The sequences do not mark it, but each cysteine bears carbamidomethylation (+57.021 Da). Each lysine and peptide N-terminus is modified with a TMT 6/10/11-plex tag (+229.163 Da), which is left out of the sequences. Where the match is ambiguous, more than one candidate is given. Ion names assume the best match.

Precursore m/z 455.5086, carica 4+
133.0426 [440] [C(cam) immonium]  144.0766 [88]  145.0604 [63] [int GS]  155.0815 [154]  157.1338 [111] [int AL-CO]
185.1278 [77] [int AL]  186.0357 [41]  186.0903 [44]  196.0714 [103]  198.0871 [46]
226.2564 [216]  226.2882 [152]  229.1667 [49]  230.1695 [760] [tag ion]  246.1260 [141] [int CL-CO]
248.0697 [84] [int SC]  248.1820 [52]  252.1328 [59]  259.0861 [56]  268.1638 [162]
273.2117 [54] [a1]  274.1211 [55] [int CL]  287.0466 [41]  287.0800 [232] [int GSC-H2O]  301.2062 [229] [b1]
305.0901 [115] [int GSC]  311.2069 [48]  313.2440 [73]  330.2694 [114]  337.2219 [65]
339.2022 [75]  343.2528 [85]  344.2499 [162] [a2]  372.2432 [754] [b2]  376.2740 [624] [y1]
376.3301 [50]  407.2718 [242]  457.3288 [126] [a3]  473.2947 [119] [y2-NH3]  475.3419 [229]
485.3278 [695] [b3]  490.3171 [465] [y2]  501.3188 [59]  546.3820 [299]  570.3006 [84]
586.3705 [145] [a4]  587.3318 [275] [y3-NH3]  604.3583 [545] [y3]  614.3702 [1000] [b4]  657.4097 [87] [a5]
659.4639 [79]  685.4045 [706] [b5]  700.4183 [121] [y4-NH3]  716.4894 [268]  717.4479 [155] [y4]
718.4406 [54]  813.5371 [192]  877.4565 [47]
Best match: AALEALGSCLNNK 99%
Mods: only the fixed ones
Chemical formula: C72[13C]8H137N19[15N]2O24S
Cleavages seen: 9 of 12
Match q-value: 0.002
Protein's organism: Homo sapiens

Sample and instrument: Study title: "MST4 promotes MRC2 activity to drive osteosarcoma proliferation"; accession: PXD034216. The analysed material came from Homo sapiens. Sample details: strain: SaOS-2; material: osteosarcoma cells; tmt mix: MST4 overexpression and empty vector control, three replicates each. The proteins had been digested by trypsin. Acquisition details: instrument Orbitrap Fusion, fragmentation HCD.